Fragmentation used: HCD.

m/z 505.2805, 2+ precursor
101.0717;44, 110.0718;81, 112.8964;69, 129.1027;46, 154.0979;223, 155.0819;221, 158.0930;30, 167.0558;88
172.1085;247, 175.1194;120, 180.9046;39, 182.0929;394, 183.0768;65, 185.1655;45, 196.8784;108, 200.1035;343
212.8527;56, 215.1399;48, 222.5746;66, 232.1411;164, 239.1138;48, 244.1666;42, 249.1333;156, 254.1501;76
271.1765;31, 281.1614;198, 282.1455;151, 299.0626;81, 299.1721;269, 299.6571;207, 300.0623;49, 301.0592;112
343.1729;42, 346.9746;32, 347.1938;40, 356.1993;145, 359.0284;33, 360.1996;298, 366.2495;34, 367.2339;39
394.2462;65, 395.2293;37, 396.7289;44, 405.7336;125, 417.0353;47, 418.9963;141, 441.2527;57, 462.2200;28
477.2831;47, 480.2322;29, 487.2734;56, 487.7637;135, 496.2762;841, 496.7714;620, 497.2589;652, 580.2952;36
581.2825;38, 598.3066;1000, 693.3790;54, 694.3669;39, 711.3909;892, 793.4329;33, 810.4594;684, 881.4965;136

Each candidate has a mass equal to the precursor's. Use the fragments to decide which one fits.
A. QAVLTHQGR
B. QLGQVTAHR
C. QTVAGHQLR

Candidate A.

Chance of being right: 99%
Annotated peaks:
m/z 175.1194: y1
m/z 232.1411: y2
m/z 360.1996: y3
m/z 497.2589: y4
m/z 249.1333: y4++
m/z 598.3066: y5
m/z 299.6571: y5++
m/z 711.3909: y6
m/z 356.1993: y6++
m/z 810.4594: y7
m/z 405.7336: y7++
m/z 881.4965: y8
m/z 441.2527: y8++
m/z 200.1035: b2
m/z 299.1721: b3
m/z 158.0930: y1-NH3
m/z 343.1729: y3-NH3
m/z 480.2322: y4-NH3
m/z 580.2952: y5-H2O
m/z 581.2825: y5-NH3
m/z 693.3790: y6-H2O
m/z 694.3669: y6-NH3
m/z 347.1938: y6-H2O++
m/z 793.4329: y7-NH3
m/z 396.7289: y7-H2O++
m/z 182.0929: b2-H2O
m/z 183.0768: b2-NH3
m/z 281.1614: b3-H2O
m/z 282.1455: b3-NH3
m/z 394.2462: b4-H2O
m/z 395.2293: b4-NH3
m/z 101.0717: a1
m/z 172.1085: a2
m/z 271.1765: a3
m/z 496.2762: precursor-H2O++
m/z 496.7714: precursor-NH3++
m/z 215.1399: internal LT
m/z 239.1138: internal TH
m/z 110.0718: imm. H